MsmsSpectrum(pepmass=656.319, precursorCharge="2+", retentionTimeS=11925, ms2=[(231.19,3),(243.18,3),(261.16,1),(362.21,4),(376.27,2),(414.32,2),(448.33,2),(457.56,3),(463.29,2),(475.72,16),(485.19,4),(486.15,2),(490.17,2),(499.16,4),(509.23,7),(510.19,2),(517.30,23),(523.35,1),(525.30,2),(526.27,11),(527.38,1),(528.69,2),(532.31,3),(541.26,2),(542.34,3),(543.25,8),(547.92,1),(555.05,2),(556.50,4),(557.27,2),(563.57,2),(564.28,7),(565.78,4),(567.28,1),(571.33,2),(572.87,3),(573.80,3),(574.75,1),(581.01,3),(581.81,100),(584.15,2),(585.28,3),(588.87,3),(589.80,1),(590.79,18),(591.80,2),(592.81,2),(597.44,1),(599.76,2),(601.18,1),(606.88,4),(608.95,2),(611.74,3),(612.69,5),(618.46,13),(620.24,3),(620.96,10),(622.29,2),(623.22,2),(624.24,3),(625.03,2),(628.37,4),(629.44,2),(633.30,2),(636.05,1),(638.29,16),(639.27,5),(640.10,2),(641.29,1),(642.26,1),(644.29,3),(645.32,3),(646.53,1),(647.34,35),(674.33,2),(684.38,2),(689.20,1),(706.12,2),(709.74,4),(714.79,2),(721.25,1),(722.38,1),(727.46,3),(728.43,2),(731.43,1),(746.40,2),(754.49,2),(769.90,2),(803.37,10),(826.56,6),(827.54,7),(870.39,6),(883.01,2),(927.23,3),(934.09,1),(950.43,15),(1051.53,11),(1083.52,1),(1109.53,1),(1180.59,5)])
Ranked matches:
1. [+229.1629]-MSPEEFTEI | confident
Theoretical neutral mass: 1310.6267 Da; Share of listed intensity explained: 28%; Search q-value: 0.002; From protein: Hydroxymethylglutaryl-CoA synthase, mitochondrial (Hmgcs2, P22791); Protein positions: 455-463; Observed mass: 1310.623 Da; Termini: one end was not made by the enzyme; Order not fixed by the main ion series: M1-E4
Marked peaks: [(243.18, "y2-H2O"), (362.21, "y3"), (509.23, "y4"), (510.19, "y4 isotope"), (517.30, "a3"), (620.24, "y5-H2O"), (638.29, "y5"), (639.27, "y5 isotope"), (647.34, "prec-H2O++"), (674.33, "b4"), (803.37, "b5"), (950.43, "b6"), (1051.53, "b7"), (1180.59, "b8")]

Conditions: The sample was obtained from Rattus norvegicus. The proteins had been digested by trypsin. The spectra come from Orbitrap Fusion Lumos, and fragmentation was by CID. MS2 resolution: low (0.5 m/z tolerance).